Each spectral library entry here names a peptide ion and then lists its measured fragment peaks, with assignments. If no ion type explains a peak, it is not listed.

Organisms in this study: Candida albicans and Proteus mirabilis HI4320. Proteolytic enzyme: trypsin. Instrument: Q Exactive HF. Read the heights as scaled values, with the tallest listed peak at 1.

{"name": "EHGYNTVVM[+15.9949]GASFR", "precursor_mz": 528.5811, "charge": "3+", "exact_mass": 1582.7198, "mass": [120.081, 136.076, 158.092, 175.119, 195.088, 198.088, 207.113, 216.098, 235.110, 239.115, 249.098, 267.109, 305.161, 306.119, 322.188, 324.129, 392.192, 409.218, 459.199, 469.187, 480.257, 487.195, 537.279, 583.224, 601.238, 620.316, 719.384, 801.348], "I": [0.46, 0.45, 0.20, 0.57, 0.09, 0.10, 0.16, 0.10, 0.09, 0.09, 0.37, 0.37, 0.16, 0.20, 0.09, 0.24, 0.14, 0.19, 0.11, 0.09, 0.11, 0.12, 1.00, 0.15, 0.15, 0.89, 0.86, 0.09], "annotation": ["F immonium", "Y immonium", "y1-17", "y1", "int(HG)", "int(NT-18)", "int(SF-28)", "int(NT)", "int(SF)", "a2", "b2-18", "b2", "y2-17", "b3-18", "y2", "b3", "y7(2+)", "y3", "a4", "b4-18", "y4", "b4", "y5", "b5-18", "b5", "y6-64", "y7-64", "b7"]}
How sure: 0.99

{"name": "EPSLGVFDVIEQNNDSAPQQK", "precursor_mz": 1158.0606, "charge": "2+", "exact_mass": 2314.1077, "mass": [120.081, 129.103, 157.098, 167.082, 173.129, 185.092, 199.108, 201.123, 209.092, 226.119, 257.161, 258.145, 263.104, 275.171, 280.166, 296.124, 298.177, 314.137, 354.178, 355.197, 362.171, 385.218, 386.204, 409.208, 419.193, 454.265, 466.230, 482.273, 483.258, 484.248, 500.284, 555.316, 565.300, 571.320, 583.310, 658.351, 773.378, 887.420, 926.457, 1001.468, 1112.493, 1129.518, 1241.538, 1258.551, 1371.658, 1732.794, 1733.790], "I": [0.07, 0.11, 0.04, 0.04, 0.13, 0.04, 0.06, 0.05, 0.09, 0.15, 0.10, 0.21, 0.05, 0.17, 0.05, 0.18, 0.04, 0.04, 0.18, 0.06, 0.10, 0.04, 0.06, 0.28, 0.05, 0.05, 0.66, 0.07, 0.12, 0.07, 1.00, 0.07, 0.24, 0.12, 0.07, 0.16, 0.06, 0.06, 0.04, 0.08, 0.05, 0.05, 0.04, 0.09, 0.08, 0.04, 0.05], "annotation": ["F immonium", "y1-18", "int(GV)", "int(PS-18)", "int(SL-28)", "int(PS)", "a2", "int(SL)", "b2-18", "int(PQ)", "y2-18", "y2-17", "int(FD)", "y2", "int(PSL-18)", "b3-18", "int(PSL)", "b3", "int(PQQ)", "int(PSLG)", "int(VFD)", "y3-18", "y3-17", "b4-18", "int(GVFD)", "int(PSLGV)", "b5-18", "y4-18", "y4-17", "b5", "y4", "a6", "b6-18", "y5", "b6", "y6", "y7", "y8", "b9-18", "y9", "y10-17", "y10", "y11-17", "y11", "y12", "y15", "y15 isotope"]}
How sure: 0.99

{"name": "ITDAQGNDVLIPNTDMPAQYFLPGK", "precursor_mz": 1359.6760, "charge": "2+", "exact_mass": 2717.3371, "mass": [129.102, 136.075, 147.113, 186.123, 200.103, 204.134, 215.139, 288.119, 297.155, 301.187, 313.151, 315.130, 330.166, 386.165, 401.203, 414.272, 415.155, 416.177, 428.176, 460.217, 529.260, 559.217, 561.340, 607.287, 720.372, 724.406, 797.343, 798.325, 815.350, 896.411, 897.397, 914.422, 1010.483, 1020.554, 1027.502, 1151.588, 1578.763], "I": [0.10, 0.08, 0.14, 0.09, 0.10, 0.20, 0.10, 0.08, 0.38, 1.00, 0.08, 0.09, 0.15, 0.10, 0.13, 0.20, 0.15, 0.16, 0.25, 0.20, 0.17, 0.23, 0.08, 0.28, 0.35, 0.16, 0.12, 0.14, 0.18, 0.14, 0.16, 0.20, 0.10, 0.31, 0.10, 0.12, 0.49], "annotation": ["y1-18", "Y immonium", "y1", "y2-18", "int(AQ)", "y2", "b2", "int(TDA)", "int(PAQ)", "y3", "int(PNT)", "int(DAQ)", "b3", "int(GNDV)", "b4", "y4", "int(QGND)", "int(TDAQ)", "int(PNTD)", "int(PAQY)", "b5", "int(PNTDM)", "y5", "int(PAQYF)", "int(PAQYFL)", "y6", "b8-18", "b8-17", "b8", "b9-18", "b9-17", "b9", "b10-17", "y9", "b10", "y10", "y14"]}
How sure: 0.99

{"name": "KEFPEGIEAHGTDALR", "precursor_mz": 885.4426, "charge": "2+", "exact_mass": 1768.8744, "mass": [120.081, 175.119, 199.108, 227.104, 240.134, 245.130, 258.145, 284.124, 359.240, 387.202, 397.209, 405.213, 474.272, 632.338, 683.341, 756.878, 769.395, 840.432, 969.475, 1082.564, 1139.579, 1250.604, 1268.620, 1348.650, 1365.678], "I": [0.29, 0.50, 0.12, 0.29, 0.39, 0.11, 0.21, 0.30, 0.89, 0.51, 0.17, 0.66, 0.11, 0.56, 0.19, 0.12, 0.61, 0.55, 0.49, 0.11, 0.42, 0.10, 0.21, 0.09, 1.00], "annotation": ["F immonium", "y1", "int(PE-28)", "int(PE)", "b2-18", "int(FP)", "b2", "int(PEG)", "y3", "b3-18", "int(PEGI)", "b3", "y4", "y6", "y13(2+)", "y14(2+)", "y7", "y8", "y9", "y10", "y11", "y12-18", "y12", "y13-17", "y13"]}
How sure: 0.99